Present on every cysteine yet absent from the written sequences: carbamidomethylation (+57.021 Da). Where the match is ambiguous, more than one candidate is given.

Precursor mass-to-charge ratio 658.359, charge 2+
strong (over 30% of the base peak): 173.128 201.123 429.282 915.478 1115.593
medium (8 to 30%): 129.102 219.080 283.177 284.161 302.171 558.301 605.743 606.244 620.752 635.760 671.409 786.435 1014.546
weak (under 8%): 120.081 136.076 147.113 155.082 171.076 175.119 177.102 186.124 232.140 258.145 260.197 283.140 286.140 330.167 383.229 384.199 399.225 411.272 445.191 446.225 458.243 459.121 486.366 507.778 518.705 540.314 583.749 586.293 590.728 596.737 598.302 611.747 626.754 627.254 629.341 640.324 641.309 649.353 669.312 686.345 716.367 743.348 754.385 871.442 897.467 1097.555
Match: TVTVEDLEPGKK (confident, 99%)
Modifications: none; Matched intensity: 72%; Cleavages seen: 7 of 11; Protein match: Tenascin-X (TNXB, P22105); Taxon: Homo sapiens; Order not fixed by the main ion series: T1-V2, L7-E8, P9-K11
Ion assignments: 129.10 is y1-H2O | 147.11 is y1 | 155.08 is internal-PG | 173.13 is a2 | 186.12 is internal-GK | 201.12 is b2 | 283.18 is internal-PGK | 284.16 is b3-H2O | 302.17 is b3 | 330.17 is internal-TVE | 383.23 is b4-H2O | 411.27 is y4-H2O | 429.28 is y4 | 445.19 is internal-TVED | 458.24 is y8++ | 507.78 is y9++ | 540.31 is y5-H2O | 558.30 is y10++ | 649.35 is precursor-H2O++ | 671.41 is y6 | 786.44 is y7 | 897.47 is y8-H2O | 915.48 is y8 | 1014.55 is y9 | 1115.59 is y10

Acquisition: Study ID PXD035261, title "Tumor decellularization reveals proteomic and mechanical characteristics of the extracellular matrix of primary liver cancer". Organism of origin: Homo sapiens. Peptides were generated by digestion with trypsin. Instrument: Orbitrap Fusion Lumos, HCD.